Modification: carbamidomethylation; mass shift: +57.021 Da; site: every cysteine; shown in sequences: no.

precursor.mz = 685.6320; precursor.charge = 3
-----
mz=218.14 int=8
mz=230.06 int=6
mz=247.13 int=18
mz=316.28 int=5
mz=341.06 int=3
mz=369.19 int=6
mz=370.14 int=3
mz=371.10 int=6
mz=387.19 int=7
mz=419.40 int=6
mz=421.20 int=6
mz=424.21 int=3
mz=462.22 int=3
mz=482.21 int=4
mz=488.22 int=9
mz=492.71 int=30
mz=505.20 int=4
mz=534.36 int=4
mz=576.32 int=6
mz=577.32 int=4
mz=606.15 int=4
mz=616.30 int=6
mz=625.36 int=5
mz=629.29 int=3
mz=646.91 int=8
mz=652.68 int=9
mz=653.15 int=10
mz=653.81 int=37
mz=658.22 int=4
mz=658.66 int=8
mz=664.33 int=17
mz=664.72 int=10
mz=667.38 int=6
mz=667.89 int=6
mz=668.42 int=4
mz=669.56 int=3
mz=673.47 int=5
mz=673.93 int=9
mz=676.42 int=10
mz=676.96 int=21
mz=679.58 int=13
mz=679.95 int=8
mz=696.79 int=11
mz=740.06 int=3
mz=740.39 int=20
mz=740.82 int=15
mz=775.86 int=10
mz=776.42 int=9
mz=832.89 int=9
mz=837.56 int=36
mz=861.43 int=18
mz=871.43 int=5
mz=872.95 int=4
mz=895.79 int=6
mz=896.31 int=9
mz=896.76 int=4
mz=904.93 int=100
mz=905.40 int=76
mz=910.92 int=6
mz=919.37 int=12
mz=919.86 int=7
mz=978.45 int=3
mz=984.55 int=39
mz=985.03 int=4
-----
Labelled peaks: 218.14 y2 +AK; 462.22 y4 +ED; 696.79 y12^2+; 740.39 y13^2+ +S; 775.86 y14^2+ +A; 832.89 y15^2+ +N; 861.43 y16^2+ +G; 904.93 y17^2+ +S; 247.13 b2 +VM[Oxidation]; 505.20 b5 +SGN; 576.32 b6 +A; 482.21 b10^2+; 919.37 b17^2+; 488.22 b5-17 or y13-18^3+; 679.95 precursor-18^3+
Likeliest peptide: VM[Oxidation]SGNASSGRPM[Oxidation]AWEEDAK - high, 99%
Modified residues: oxidation on M2 and oxidation on M12 | Mass error: -4.5 ppm | Backbone bonds with an ion: 9 of 18 | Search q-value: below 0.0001 | Source protein: Glutathione transferase (AB1Y20_019016, A0AB34JQ96) | Position in protein: 35-53 | Species: Prymnesium parvum | Measured neutral mass: 2053.874 Da

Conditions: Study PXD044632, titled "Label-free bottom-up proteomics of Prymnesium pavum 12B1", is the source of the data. Source species: Prymnesium parvum. Conditions of this sample: strain: 12B1; material: lyophilized cell pellet; extract: tryptic peptides (urea/SDS lysate). The sample was digested using trypsin. The measurements used Orbitrap Fusion as the mass spectrometer and CID for fragmentation. Fragments were measured at unit resolution, so match them within 0.5 m/z.